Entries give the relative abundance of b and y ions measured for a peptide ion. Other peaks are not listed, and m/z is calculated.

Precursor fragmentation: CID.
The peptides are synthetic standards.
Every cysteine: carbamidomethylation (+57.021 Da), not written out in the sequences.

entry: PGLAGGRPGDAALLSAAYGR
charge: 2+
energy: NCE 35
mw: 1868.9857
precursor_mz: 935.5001
mz_values: [992.552, 878.448, 1261.654, 609.347, 567.307, 766.402, 624.310, 737.394, 850.478, 921.515, 1246.690, 801.921, 1133.606, 1475.797, 1695.881, 466.241, 537.278, 702.883, 709.381, 737.892, 763.421, 858.463, 1020.522, 1107.579, 1333.722, 1404.759, 510.765, 554.293, 819.934, 848.444, 886.974, 949.485]
intensity_values: [100, 94, 29, 13, 5, 5, 4, 4, 4, 4, 4, 3, 3, 3, 3, 2, 2, 2, 2, 2, 2, 2, 2, 2, 2, 2, 1, 1, 1, 1, 1, 1]
ann: ["y_10", "b_10", "y_13", "b_7", "b_13(2+)", "y_16(2+)", "y_6", "y_7", "y_8", "y_9", "b_14", "y_17(2+)", "b_13", "b_17", "b_19", "y_4", "y_5", "b_16(2+)", "y_14(2+)", "y_15(2+)", "b_9", "y_18(2+)", "b_12", "y_11", "b_15", "b_16", "b_12(2+)", "y_11(2+)", "b_18(2+)", "b_19(2+)", "y_19(2+)", "b_11"]

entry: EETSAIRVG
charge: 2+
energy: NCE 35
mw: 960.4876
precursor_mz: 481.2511
mz_values: [331.209, 444.293, 515.330, 602.362, 703.410, 352.208, 175.108, 416.730, 259.092, 394.201, 787.394, 518.209, 360.140, 631.293, 447.172, 301.685, 222.650]
intensity_values: [100, 75, 29, 18, 18, 16, 10, 10, 8, 7, 7, 6, 5, 5, 3, 2, 1]
ann: ["y_3", "y_4", "y_5", "y_6", "y_7", "y_7(2+)", "y_2", "y_8(2+)", "b_2", "b_7(2+)", "b_7", "b_5", "b_3", "b_6", "b_4", "y_6(2+)", "y_4(2+)"]

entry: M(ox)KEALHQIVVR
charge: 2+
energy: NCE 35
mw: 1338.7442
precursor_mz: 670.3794
mz_values: [751.457, 935.578, 1064.621, 589.301, 614.398, 864.541]
intensity_values: [100, 67, 67, 33, 33, 33]
ann: ["y_6", "y_8", "y_9", "b_5", "y_5", "y_7"]

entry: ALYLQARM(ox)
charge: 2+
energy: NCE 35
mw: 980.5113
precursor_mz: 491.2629
mz_values: [399.202, 521.250, 797.397, 634.334, 348.192, 393.191, 816.473, 461.276, 589.334, 322.154, 185.128, 660.372, 166.053, 455.744, 261.129, 408.740]
intensity_values: [100, 72, 57, 51, 40, 39, 31, 30, 18, 17, 13, 11, 10, 5, 2, 2]
ann: ["y_6(2+)", "y_4", "y_6", "y_5", "b_3", "y_3", "b_7", "b_4", "b_5", "y_2", "b_2", "b_6", "y_1", "y_7(2+)", "y_4(2+)", "b_7(2+)"]